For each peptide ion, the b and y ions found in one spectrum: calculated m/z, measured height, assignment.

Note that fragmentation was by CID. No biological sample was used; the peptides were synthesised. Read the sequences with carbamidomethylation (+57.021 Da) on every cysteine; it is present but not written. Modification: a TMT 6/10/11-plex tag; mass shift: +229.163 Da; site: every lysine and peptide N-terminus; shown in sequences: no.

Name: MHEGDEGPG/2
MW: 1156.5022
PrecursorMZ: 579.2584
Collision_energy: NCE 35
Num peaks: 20
173.092 23 y_2
230.114 26 y_3
342.670 5 b_4^2
359.156 6 y_4
361.211 3 b_1
399.157 3 y_8^2
400.184 72 b_5^2
464.705 64 b_6^2
474.183 7 y_5
493.216 100 b_7^2
498.270 37 b_2
531.205 10 y_6
541.742 62 b_8^2
627.312 16 b_3
660.247 11 y_7
684.334 11 b_4
797.306 3 y_8
799.361 47 b_5
928.403 71 b_6
985.425 98 b_7

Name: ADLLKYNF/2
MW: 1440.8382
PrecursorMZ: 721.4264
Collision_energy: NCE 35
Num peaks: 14
301.207 13 b_1
416.234 100 b_2
443.193 5 y_3
500.334 78 b_5^2
529.318 24 b_3
581.865 49 b_6^2
638.887 85 b_7^2
642.402 32 b_4
800.450 35 y_4
913.534 29 y_5
999.660 6 b_5
1026.619 85 y_6
1141.646 23 y_7
1162.724 2 b_6

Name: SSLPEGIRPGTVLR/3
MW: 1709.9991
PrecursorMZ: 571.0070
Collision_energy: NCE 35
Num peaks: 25
175.119 9 y_1
317.202 3 b_1
321.700 4 y_6^2
387.271 2 y_3
399.751 1 y_7^2
404.234 8 b_2
456.293 1 y_8^2
484.804 100 y_9^2
488.319 2 y_4
517.318 31 b_3
535.314 26 b_8^2
545.341 4 y_5
549.325 1 y_10^2
597.851 5 y_11^2
612.351 1 b_10^2
614.371 1 b_4
642.393 52 y_6
654.393 5 y_12^2
662.875 16 b_11^2
697.909 24 y_13^2
712.409 29 b_12^2
743.414 54 b_5
768.951 76 b_13^2
800.435 13 b_6
913.519 4 b_7

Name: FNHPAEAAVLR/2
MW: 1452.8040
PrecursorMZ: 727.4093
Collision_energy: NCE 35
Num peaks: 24
288.203 2 y_2
377.239 16 b_1
387.271 2 y_3
398.719 4 b_5^2
458.309 5 y_4
463.240 18 b_6^2
491.282 29 b_2
498.759 39 b_7^2
529.346 38 y_5
534.277 42 b_8^2
539.294 5 y_10^2
583.811 11 b_9^2
628.340 50 b_3
640.353 6 b_10^2
658.388 8 y_6
796.430 6 b_5
826.478 100 y_8
925.473 24 b_6
963.537 30 y_9
996.510 6 b_7
1067.547 6 b_8
1077.580 27 y_10
1166.616 8 b_9
1279.700 15 b_10

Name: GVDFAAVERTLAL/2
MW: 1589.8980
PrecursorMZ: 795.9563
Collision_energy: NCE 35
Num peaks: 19
287.192 9 b_1
386.260 9 b_2
501.287 100 b_3
573.372 22 y_5
587.825 23 b_9^2
638.348 3 b_10^2
648.355 11 b_4
694.890 31 b_11^2
702.414 9 y_6
719.393 21 b_5
790.430 2 b_6
801.483 2 y_7
872.520 10 y_8
889.498 23 b_7
943.557 8 y_9
1018.541 14 b_8
1090.625 43 y_10
1205.652 5 y_11
1304.721 1 y_12

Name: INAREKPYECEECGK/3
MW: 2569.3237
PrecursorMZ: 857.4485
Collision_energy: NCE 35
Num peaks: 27
376.276 29 y_1
433.297 14 y_2
457.297 7 b_2
528.334 7 b_3
570.747 7 y_7^2
585.872 29 b_6^2
593.328 29 y_3
634.398 21 b_7^2
684.435 14 b_4
700.805 21 y_9^2
715.930 36 b_8^2
722.370 36 y_4
780.451 57 b_9^2
813.478 100 b_5
851.413 7 y_5
879.434 36 y_10^2
924.988 57 b_11^2
943.955 29 y_11^2
989.509 43 b_12^2
1011.444 43 y_6
1057.524 14 y_13^2
1069.524 14 b_13^2
1098.035 21 b_14^2
1114.546 29 y_14^2
1170.736 29 b_6
1400.602 14 y_9
1559.895 7 b_9

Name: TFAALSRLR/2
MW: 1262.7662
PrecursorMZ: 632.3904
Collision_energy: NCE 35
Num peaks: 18
288.203 21 y_2
331.218 36 b_1
444.304 14 y_3
467.285 21 y_8^2
478.286 43 b_2
488.793 50 b_7^2
531.336 29 y_4
545.335 100 b_8^2
549.323 50 b_3
620.361 43 b_4
644.420 14 y_5
715.457 36 y_6
733.445 43 b_5
786.494 43 y_7
820.477 21 b_6
933.563 43 y_8
976.578 36 b_7
1089.662 71 b_8

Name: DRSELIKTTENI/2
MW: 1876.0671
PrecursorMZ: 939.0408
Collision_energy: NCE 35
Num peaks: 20
345.197 9 b_1
476.235 3 y_4
501.298 3 b_2
588.330 2 b_3
645.379 24 y_9^2
650.903 15 b_7^2
701.427 16 b_8^2
717.373 9 b_4
751.951 5 b_9^2
766.946 56 y_11^2
816.472 32 b_10^2
830.457 8 b_5
873.494 100 b_11^2
943.541 4 b_6
1047.625 5 y_7
1160.709 11 y_8
1289.751 2 y_9
1300.799 2 b_7
1376.783 7 y_10
1532.885 3 y_11

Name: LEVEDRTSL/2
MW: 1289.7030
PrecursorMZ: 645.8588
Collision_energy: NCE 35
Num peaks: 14
219.134 4 y_2
343.254 19 b_1
472.297 54 b_2
476.283 81 y_4
486.272 50 b_6^2
536.795 17 b_7^2
571.365 33 b_3
580.311 96 b_8^2
591.310 75 y_5
700.408 85 b_4
720.352 8 y_6
815.435 100 b_5
819.421 31 y_7
948.463 27 y_8

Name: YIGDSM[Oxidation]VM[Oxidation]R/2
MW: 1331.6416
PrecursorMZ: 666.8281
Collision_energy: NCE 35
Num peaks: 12
393.234 11 b_1
506.318 10 b_2
563.339 4 b_3
568.258 3 y_4
655.290 43 y_5
678.366 100 b_4
765.398 3 b_5
827.339 6 y_7
912.433 4 b_6
940.423 7 y_8
1011.502 6 b_7
1158.537 3 b_8

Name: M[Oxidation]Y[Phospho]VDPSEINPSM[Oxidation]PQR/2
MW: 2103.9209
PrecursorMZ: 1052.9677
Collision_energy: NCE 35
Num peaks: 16
400.230 7 y_3
547.266 2 y_4
620.235 1 b_2
719.304 4 b_3
731.350 16 y_6
834.331 86 b_4
845.393 10 y_7
958.477 9 y_8
1087.520 2 y_9
1147.458 3 b_7
1260.542 8 b_8
1271.605 100 y_11
1374.585 14 b_9
1386.632 4 y_12
1705.705 1 b_12
1930.817 1 b_14

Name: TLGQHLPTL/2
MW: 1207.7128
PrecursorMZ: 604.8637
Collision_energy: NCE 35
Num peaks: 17
233.150 4 y_2
330.202 43 y_3
331.218 7 b_1
383.724 27 b_5^2
439.758 1 y_8^2
440.266 25 b_6^2
443.286 6 y_4
444.302 2 b_2
488.793 3 b_7^2
501.323 1 b_3
539.316 18 b_8^2
580.345 2 y_5
629.382 10 b_4
765.425 1 y_7
766.441 17 b_5
878.509 7 y_8
879.525 100 b_6

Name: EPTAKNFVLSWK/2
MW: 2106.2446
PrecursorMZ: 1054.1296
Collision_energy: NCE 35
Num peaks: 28
359.213 7 b_1
376.276 7 y_1
557.313 2 b_3
562.355 9 y_2
623.863 2 b_7^2
628.350 2 b_4
649.387 16 y_3
673.398 4 b_8^2
729.940 3 b_9^2
740.458 2 y_8^2
762.471 11 y_4
773.456 5 b_10^2
775.977 3 y_9^2
861.540 5 y_5
866.495 7 b_11^2
875.027 100 y_11^2
985.608 5 b_5
1008.608 6 y_6
1099.651 5 b_6
1122.651 6 y_7
1246.720 7 b_7
1345.788 11 b_8
1458.872 15 b_9
1479.909 4 y_8
1545.904 4 b_10
1550.946 3 y_9
1731.983 4 b_11
1749.046 18 y_11

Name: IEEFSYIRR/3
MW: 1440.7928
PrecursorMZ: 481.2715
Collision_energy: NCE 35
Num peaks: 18
175.119 19 y_1
222.656 4 y_3^2
304.187 7 y_4^2
331.220 4 y_2
343.254 6 b_1
347.703 7 y_5^2
421.238 100 y_6^2
444.304 11 y_3
485.759 1 y_7^2
550.280 7 y_8^2
601.339 62 b_3
607.367 10 y_4
634.348 61 b_8^2
694.399 4 y_5
748.408 10 b_4
835.440 10 b_5
998.503 4 b_6
1111.587 2 b_7